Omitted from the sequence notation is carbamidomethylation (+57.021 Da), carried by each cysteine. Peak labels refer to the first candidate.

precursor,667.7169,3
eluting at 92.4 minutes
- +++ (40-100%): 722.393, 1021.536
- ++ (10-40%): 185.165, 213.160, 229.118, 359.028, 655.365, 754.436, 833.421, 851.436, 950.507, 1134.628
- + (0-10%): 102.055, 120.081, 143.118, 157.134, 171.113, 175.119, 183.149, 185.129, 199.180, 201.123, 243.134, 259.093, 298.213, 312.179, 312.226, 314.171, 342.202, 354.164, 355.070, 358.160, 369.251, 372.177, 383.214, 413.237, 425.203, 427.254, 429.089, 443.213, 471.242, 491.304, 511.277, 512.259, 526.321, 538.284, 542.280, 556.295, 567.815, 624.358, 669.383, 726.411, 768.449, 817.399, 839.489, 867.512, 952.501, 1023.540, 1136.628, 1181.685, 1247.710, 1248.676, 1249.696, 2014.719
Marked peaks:
ion	m/z
y1	175.119
y2	312.179
y3	383.214
y4	512.259
y6	722.393
y7	851.436
y8	950.507
y9	1021.536
y9^2+	511.277
y10	1134.628
y10^2+	567.815
y11	1247.710
y11^2+	624.358
b2	213.160
b3	312.226
b7	754.436
b8	867.512
y7-H2O	833.421
a2	185.165
int AV-CO	143.118
int LA-CO	157.134
int AV	171.113
int LA	185.129
int VE-CO	201.123
int VE	229.118
int EL	243.134
int EE	259.093
int LAI	298.213
int ELA	314.171
int LVE	342.202
int EEL-H2O	354.164
int VEE	358.160
int AILA	369.251
int EEL	372.177
int LAVE	413.237
int ELAI	427.254
int EELA	443.213
int LVEE	471.242
immonium E	102.055
Sequence: VLVEELAILAVEPIEAHR
Reliability: secure
Lower-ranked matches: none
Calculated mass: 2000.1306 Da; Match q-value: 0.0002; Neutral mass: 2000.129 Da; Residues whose order the peaks leave open: V1-L2, E4-A7, P13-I14

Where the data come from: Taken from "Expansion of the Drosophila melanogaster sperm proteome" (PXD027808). The sample was taken from Drosophila melanogaster. Proteins were subjected to digestion with trypsin. Source instrument: Q Exactive.